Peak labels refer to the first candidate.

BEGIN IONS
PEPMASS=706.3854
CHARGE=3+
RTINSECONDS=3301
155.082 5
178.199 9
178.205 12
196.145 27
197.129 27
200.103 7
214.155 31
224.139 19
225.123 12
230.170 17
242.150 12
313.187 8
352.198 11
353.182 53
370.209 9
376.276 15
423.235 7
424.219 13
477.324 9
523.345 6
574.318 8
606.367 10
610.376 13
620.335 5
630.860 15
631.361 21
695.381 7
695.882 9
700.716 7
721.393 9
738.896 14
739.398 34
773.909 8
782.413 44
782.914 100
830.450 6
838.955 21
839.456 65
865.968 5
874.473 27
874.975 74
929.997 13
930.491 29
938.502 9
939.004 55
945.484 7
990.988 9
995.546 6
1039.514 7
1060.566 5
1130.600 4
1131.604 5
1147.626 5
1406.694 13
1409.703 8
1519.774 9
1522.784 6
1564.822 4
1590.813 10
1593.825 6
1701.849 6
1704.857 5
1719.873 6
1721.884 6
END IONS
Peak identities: 376.276 [y1 +K[TMT6plex]] | 477.324 [y2 +T] | 606.367 [y3 +E] | 721.393 [y4 +D] | 1147.626 [y8] | 574.318 [y8^2+] | 630.860 [y9^2+ +L] | 695.381 [y10^2+ +E] | 738.896 [y11^2+ +S] | 782.413 [y12^2+ +S] | 838.955 [y13^2+ +L] | 874.473 [y14^2+ +A] | 938.502 [y15^2+ +Q] | 242.150 [b2 +QL] | 370.209 [b3 +Q] | 1130.600 [y8-NH3] | 865.968 [y14-NH3^2+] | 929.997 [y15-NH3^2+] | 224.139 [b2-H2O] | 225.123 [b2-NH3] | 352.198 [b3-H2O] | 353.182 [b3-NH3] | 423.235 [b4-H2O] | 424.219 [b4-NH3] | 214.155 [a2] | 700.716 [parent-NH3^3+] | 313.187 [internal-LQA] | 230.170 [intact tag] | 631.361 [y9^2+ iso1] | 695.882 [y10^2+ iso1] | 930.491 [y15-NH3^2+ iso1] | 1131.604 [y8-NH3 iso1]
Proposed peptide: QLQALSSELAQARDETK[TMT6plex]
Certainty: almost certain, 99%
Modified residues: a TMT 6/10/11-plex tag on K17 | Molecular formula: C86[13C]4H154N25[15N]O32 | Matched intensity: 46% | Bond coverage: 12 of 16 | Protein: Radixin (Rdx, P26043) | Location: 527-543 | Neutral mass: 2116.134 Da | Stretches of unproven order: Q1-L2, A10-R13

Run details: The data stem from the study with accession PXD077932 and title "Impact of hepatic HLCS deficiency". Sample: Mus musculus. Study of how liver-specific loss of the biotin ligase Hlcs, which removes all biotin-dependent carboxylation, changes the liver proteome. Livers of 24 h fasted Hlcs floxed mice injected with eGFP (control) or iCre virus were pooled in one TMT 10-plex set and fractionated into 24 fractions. Experimental condition: run type: fraction series; material: liver; genotype: Hlcs floxed; time: 24 h fasted; tmt mix: eGFP-injected control and iCre-injected Hlcs liver knockout; fraction: 21. Cleavage enzyme: trypsin. For these measurements the instrument was Orbitrap Fusion Lumos and fragmentation was done by HCD.